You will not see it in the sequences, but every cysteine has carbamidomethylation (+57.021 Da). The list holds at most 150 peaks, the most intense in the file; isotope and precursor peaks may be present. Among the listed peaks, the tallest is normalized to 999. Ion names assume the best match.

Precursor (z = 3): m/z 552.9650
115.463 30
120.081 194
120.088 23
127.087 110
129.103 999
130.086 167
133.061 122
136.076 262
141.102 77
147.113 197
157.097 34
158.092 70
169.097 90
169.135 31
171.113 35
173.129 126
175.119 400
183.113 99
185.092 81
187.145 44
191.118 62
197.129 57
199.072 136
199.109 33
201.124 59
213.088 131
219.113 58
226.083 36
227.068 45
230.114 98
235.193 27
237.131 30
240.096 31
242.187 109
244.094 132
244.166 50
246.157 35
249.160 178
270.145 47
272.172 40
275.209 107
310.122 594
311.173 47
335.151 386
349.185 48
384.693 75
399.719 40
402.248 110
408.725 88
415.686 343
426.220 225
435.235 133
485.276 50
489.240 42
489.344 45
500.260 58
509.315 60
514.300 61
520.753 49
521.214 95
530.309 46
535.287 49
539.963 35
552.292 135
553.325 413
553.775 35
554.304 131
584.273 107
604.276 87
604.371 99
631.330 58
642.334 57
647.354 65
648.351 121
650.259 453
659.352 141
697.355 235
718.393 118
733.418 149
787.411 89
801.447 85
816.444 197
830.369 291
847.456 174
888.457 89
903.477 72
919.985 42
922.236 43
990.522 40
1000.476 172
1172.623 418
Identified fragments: 129.10 y(1)-H2O, 130.09 y(1)-NH3, 147.11 y(1), 242.19 b(2), 275.21 y(2), 349.19 b(6)(2+), 485.28 b(4), 489.34 y(4), 604.37 y(5), 642.33 y(11)-NH3(2+), 697.36 b(6), 733.42 y(6), 847.46 y(7), 1172.62 y(10)
Rank 1: LKDQPDLNEDTIKK
Probability: 0.99
Other possibilities: n/a
PTMs: none
Calculated mass: 1655.8730 Da
Backbone bonds with an ion: 9 of 13
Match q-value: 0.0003
Protein match: Phosphoenolpyruvate carboxylase (ppc, A0A7H8UC94)
Position in protein: 111-124
Neutral mass: 1655.873 Da
Residues whose order the peaks leave open: L1-K2, D3-Q4, P5-D6, T11-I12

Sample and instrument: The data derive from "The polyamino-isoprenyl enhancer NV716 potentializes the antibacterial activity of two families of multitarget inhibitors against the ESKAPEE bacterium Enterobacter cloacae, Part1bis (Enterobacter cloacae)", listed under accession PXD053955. Sample origin: Enterobacter cloacae. Experimental condition: strain: ATCC 23355; material: cell lysate; extract: streptavidin enrichment of click-labelled proteins. The protein sample was treated with trypsin for digestion. For these measurements the instrument was Q Exactive Plus. The software merged each recognised isotope cluster into one peak at charge 1.